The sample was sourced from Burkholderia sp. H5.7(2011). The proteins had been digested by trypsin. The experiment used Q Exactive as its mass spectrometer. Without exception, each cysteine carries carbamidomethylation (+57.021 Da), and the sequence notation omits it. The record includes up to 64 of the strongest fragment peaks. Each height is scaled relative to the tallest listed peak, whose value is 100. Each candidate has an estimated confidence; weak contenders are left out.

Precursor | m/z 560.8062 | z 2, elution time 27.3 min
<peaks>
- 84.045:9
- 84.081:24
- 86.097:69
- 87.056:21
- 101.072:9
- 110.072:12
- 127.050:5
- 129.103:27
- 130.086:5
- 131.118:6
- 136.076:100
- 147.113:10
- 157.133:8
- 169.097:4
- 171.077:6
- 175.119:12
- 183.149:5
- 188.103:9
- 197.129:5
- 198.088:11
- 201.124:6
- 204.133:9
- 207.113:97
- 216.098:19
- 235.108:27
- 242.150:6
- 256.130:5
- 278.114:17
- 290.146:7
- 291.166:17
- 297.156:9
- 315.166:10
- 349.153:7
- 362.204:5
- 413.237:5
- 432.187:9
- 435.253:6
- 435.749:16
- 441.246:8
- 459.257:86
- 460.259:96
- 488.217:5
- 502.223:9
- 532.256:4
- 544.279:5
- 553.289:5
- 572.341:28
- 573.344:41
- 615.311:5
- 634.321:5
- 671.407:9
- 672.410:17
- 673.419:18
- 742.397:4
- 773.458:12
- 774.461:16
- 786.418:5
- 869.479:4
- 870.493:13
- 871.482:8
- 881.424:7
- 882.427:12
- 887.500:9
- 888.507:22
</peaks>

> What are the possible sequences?
  AYNTVIPASGK (confident)

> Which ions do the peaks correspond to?
136.076 [immonium Y] | 207.113 [a2] | 459.257 [y5] | 86.097 [immonium L/I] | 572.341 [y6] | 235.108 [b2] | 129.103 [y1-H2O] | 84.081 [immonium K-NH3] | 87.056 [immonium N] | 216.098 [int. NT] | 278.114 [int. YN] | 291.166 [y3] | 198.088 [int. NT-H2O] | 147.113 [y1] | 315.166 [int. NTV] | 188.103 [int. NT-CO] | 432.187 [b4-H2O] | 297.156 [int. NTV-H2O] | 671.407 [y7] | 204.133 [y2] | 441.246 [y5-H2O] | 349.153 [b3] | 201.124 [int. TV] | 256.130 [int. PAS] | 130.086 [y1-NH3] | 362.204 [y4] | 869.479 [y9-NH3] | 169.097 [int. PA]

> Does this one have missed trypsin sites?
No site was missed.

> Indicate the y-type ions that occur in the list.
y1, y2, y3, y4, y5, y6 and y7.

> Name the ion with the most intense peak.
The peak at m/z 136.076 comes from immonium Y, that is, the immonium ion of tyrosine.

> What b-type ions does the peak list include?
b2 and b3.